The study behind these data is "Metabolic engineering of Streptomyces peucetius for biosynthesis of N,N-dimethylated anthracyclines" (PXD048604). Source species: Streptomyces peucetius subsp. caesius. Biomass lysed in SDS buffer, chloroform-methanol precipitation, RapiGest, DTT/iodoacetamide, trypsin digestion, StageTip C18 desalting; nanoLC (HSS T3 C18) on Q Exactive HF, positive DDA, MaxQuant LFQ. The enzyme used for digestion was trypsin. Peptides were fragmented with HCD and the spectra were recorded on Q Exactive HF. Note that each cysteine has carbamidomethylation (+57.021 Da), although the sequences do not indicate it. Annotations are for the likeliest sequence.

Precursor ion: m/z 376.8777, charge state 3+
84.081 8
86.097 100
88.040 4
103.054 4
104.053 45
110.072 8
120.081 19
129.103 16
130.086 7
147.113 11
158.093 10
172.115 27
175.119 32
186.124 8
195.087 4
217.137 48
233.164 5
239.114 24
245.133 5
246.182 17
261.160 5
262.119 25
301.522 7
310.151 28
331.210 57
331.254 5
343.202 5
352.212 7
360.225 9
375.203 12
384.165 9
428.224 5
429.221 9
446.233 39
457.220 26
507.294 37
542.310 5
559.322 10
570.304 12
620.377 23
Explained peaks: immonium L/I = 86.097 | immonium D = 88.040 | immonium H = 110.072 | immonium F = 120.081 | y1-NH3 = 158.093 | y1 = 175.119 | internal-FL-CO = 233.164 | b2 = 239.114 | internal-FL = 261.160 | b3 = 310.151 | y3 = 331.210 | b8 2+ = 428.224 | y4 = 446.233 | b4 = 457.220 | a5 = 542.310 | y5 = 559.322 | b5 = 570.304
Interpretation: THAFLLDGVR
Confidence in the match: very high
Competing matches: none
Modifications: none
Formula: C51H81N15O14
Mass error: +2.2 ppm
Backbone bonds with an ion: 8 of 9